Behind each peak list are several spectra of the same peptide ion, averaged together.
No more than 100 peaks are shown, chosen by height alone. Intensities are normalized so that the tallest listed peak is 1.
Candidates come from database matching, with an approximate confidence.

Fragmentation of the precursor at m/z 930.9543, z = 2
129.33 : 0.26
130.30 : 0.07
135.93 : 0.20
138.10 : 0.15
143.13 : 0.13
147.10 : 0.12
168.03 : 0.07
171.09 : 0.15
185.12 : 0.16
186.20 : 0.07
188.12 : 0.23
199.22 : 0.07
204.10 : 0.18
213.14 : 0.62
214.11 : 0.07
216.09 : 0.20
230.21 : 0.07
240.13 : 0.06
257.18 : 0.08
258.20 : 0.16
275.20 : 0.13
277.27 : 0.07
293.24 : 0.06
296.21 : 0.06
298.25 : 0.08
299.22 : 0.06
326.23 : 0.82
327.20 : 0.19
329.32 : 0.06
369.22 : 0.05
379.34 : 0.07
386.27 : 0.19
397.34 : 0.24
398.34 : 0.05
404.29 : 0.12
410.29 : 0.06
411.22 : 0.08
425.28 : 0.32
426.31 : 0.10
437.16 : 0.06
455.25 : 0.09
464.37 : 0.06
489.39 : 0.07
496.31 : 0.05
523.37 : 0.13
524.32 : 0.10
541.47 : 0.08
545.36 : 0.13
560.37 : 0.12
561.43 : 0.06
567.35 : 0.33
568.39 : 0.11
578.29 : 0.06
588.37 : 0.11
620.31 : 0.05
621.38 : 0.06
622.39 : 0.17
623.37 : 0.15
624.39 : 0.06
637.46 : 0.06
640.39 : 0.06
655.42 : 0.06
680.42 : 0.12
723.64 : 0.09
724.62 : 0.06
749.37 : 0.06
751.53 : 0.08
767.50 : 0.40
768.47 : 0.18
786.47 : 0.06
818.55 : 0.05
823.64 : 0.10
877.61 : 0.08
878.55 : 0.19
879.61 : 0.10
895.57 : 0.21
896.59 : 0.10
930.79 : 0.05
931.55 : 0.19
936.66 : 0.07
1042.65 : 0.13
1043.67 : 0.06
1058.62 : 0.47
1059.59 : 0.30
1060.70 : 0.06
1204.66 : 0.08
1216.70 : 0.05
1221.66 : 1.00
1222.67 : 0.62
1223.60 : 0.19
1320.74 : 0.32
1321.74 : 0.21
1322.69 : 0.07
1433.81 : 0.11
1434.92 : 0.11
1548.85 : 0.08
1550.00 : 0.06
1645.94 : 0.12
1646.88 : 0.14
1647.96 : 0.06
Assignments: 147.10: y(1)+, 275.20: y(2)+, 404.29: y(3)+, 567.35: y(4)+, 680.42: y(5)+, 767.50: y(6)+, 895.57: y(7)+, 1058.62: y(8)+, 1221.66: y(9)+, 1320.74: y(10)+, 1433.81: y(11)+, 1548.85: y(12)+, 1645.94: y(13)+, 823.64: y(13)++, 216.09: b(2)+, 541.47: b(5)+, 640.39: b(6)+, 257.18: y(2)-H2O+, 258.20: y(2)-NH3+, 386.27: y(3)-H2O+, 749.37: y(6)-H2O+, 877.61: y(7)-H2O+, 878.55: y(7)-NH3+, 1204.66: y(9)-NH3+, 199.22: b(2)-NH3+, 296.21: b(3)-NH3+, 410.29: b(4)-H2O+, 411.22: b(4)-NH3+, 523.37: b(5)-H2O+, 622.39: b(6)-H2O+, 786.47: b(7)-NH3+, 188.12: a(2)+, 568.39: y(4)+ 13C, 768.47: y(6)+ 13C, 879.61: y(7)-NH3+ 13C, 896.59: y(7)+ 13C, 1059.59: y(8)+ 13C, 1222.67: y(9)+ 13C, 1321.74: y(10)+ 13C, 1434.92: y(11)+ 13C, 1550.00: y(12)+ 13C, 1646.88: y(13)+ 13C
Peptide call: NTPDLVYYQSLYEQK 99%
Modifications: none

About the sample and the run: The sample is from Zea mays. Spectra were acquired by HCD fragmentation. MS2 resolution: low (0.5 m/z tolerance).